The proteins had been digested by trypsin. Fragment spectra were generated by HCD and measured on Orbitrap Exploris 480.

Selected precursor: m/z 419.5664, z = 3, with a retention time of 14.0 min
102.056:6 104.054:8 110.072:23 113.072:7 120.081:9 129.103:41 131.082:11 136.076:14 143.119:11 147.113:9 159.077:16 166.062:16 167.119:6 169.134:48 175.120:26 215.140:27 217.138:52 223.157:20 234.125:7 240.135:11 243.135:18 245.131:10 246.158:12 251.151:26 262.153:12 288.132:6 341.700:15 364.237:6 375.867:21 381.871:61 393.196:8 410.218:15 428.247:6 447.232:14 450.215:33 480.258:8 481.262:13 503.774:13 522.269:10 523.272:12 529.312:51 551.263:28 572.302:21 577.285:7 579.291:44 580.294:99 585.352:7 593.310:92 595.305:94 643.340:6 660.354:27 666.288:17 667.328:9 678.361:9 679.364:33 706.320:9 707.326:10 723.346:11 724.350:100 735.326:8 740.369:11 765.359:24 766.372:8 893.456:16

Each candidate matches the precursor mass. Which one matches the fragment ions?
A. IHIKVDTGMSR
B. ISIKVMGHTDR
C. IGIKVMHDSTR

The peptide is IHIKVDTGMSR (A). The matched b and y ions number 13 for A, 2 for B and 2 for C.

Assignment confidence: 99%
What each peak is: 175.120 -> y1 +R; 262.153 -> y2 +S; 393.196 -> y3 +M; 450.215 -> y4 +G; 551.263 -> y5 +T; 666.288 -> y6 +D; 765.359 -> y7 +V; 893.456 -> y8 +K; 447.232 -> y8++; 503.774 -> y9++ +I; 572.302 -> y10++ +H; 381.871 -> y10+++; 251.151 -> b2 +IH; 364.237 -> b3 +I; 223.157 -> a2; 104.054 -> Imm-M; 110.072 -> Imm-H